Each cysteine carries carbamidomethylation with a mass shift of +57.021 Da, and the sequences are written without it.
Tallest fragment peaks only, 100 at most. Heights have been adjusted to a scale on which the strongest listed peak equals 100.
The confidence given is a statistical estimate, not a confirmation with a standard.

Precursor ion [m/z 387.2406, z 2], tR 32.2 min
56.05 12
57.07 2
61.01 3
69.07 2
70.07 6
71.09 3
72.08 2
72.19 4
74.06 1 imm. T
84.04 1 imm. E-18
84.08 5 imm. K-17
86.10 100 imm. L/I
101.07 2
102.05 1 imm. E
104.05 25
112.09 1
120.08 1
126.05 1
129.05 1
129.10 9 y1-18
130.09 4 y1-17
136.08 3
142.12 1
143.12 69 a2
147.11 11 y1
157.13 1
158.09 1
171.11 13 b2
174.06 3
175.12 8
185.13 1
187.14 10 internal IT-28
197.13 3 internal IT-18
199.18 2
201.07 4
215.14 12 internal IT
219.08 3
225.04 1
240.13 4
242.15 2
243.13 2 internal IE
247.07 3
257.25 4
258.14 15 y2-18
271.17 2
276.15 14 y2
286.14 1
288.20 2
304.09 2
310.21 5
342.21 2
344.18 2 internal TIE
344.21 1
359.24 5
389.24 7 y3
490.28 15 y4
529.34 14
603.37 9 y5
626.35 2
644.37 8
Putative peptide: GLITIEK
P(correct): 99%
Mods: none; Calculated mass: 772.4695 Da; Bonds covered: 5 of 6; Protein match: Probable transcriptional regulatory protein NITMOv2_0348 (NITMOv2_0348, A0A0K2G732); Stretches of unproven order: G1-L2
Probable second peptide in the scan: MDGLAIR, 2+, precursor 388.21. Ions: y1 175.12, b2 247.07, y2 288.20, b3 304.09, y3 359.24, y5 529.34, y6 644.37

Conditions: Sample source (organism): Nitrospira moscoviensis. Sample conditions: run type: fraction series; strain: M-1; genome: NZ_CP011801.1; material: cells; medium: NOB mineral salts medium with nitrite; setting: membrane bioreactor, steady state; extract: soluble protein fraction, high pH reversed-phase fractionated; fraction: high pH fraction 3. Proteins were subjected to digestion with trypsin. Acquisition instrument: Q Exactive.